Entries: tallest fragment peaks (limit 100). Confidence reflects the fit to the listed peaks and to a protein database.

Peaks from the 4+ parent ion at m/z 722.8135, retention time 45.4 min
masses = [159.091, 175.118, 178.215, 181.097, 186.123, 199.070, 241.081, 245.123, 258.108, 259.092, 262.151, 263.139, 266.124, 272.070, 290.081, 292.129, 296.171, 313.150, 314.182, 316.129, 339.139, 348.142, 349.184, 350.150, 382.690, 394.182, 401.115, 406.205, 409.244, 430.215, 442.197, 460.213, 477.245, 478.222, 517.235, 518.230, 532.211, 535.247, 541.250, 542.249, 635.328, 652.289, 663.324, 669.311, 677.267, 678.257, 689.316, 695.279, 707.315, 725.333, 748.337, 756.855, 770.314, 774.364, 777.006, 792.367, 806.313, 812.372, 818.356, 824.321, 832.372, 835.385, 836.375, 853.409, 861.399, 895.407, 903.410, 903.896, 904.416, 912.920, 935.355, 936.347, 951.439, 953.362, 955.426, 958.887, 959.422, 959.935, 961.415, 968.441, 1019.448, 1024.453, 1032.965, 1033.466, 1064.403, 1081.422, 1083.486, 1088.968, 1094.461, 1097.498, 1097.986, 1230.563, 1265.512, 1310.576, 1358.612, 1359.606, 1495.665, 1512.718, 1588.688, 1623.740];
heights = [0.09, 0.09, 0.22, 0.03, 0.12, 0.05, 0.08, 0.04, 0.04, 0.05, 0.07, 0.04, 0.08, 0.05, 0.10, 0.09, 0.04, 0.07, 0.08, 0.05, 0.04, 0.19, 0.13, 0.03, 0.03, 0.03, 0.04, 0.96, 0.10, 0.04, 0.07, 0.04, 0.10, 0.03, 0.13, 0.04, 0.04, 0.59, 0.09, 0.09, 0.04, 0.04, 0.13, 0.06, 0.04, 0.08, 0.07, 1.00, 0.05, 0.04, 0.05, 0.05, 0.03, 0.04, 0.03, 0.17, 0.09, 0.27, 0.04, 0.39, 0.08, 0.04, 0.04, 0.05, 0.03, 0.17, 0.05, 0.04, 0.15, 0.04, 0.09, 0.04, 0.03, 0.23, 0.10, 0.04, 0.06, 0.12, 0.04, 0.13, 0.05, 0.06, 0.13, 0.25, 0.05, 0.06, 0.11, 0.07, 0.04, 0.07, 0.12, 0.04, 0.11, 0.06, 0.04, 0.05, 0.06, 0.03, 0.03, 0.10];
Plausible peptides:
1) GKQYWEYQFQHQPSQEEC[Carbamidomethyl]EGSSR - 0.99
Mods: carbamidomethylation on C18; Elemental formula: C124H174N36O43S; Intensity explained: 82%; Bonds covered: 20 of 22; Precursor neutral mass: 2887.225 Da
What each peak is:
159.091 → imm W
175.118 → y1
186.123 → b2
241.081 → int(EE-H2O)
245.123 → y2-NH3
258.108 → int(QE)
259.092 → int(EE)
262.151 → y2
266.124 → int(QH)
272.070 → int(EC[Carbamidomethyl]-H2O)
290.081 → int(EC[Carbamidomethyl])
292.129 → int(QY)
296.171 → b3-H2O
313.150 → int(QPS)
314.182 → b3
316.129 → int(WE)
339.139 → y6-H2O 2+
348.142 → y6 2+
349.184 → y3
350.150 → int(YW)
394.182 → int(QHQ)
406.205 → y4
442.197 → int(PSQE)
460.213 → b4-NH3
477.245 → b4
478.222 → b7 2+
517.235 → y5-H2O
532.211 → y9-H2O 2+
535.247 → y5
541.250 → int(QFQH)
542.249 → b8 2+
635.328 → a5
663.324 → b5
677.267 → y6-H2O
678.257 → y6-NH3
695.279 → y6
748.337 → b11 2+
774.364 → b6-H2O
792.367 → b6
806.313 → y7-H2O
812.372 → b12 2+
824.321 → y7
895.407 → b14-H2O 2+
904.416 → b14 2+
935.355 → y8-H2O
936.347 → y8-NH3
953.362 → y8
955.426 → b7
958.887 → y16-NH3 2+
959.935 → b15-NH3 2+
968.441 → b15 2+
1024.453 → b16-NH3 2+
1032.965 → b16 2+
1033.466 → b16 2+ M+1
1064.403 → y9-NH3
1081.422 → y9
1083.486 → b8
1088.968 → b17-NH3 2+
1097.498 → b17 2+
1230.563 → b9
1265.512 → y11
1358.612 → b10
1359.606 → b10 M+1
1495.665 → b11
1623.740 → b12

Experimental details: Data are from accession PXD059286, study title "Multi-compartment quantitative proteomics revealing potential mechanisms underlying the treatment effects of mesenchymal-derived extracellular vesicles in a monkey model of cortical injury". The specimen is from Macaca mulatta. Recorded for this sample: material: depleted plasma; health: cortical injury of primary motor cortex; time: 14 days after injury (before second infusion). The digestion used trypsin. Acquisition details: instrument Orbitrap Fusion Lumos, fragmentation HCD.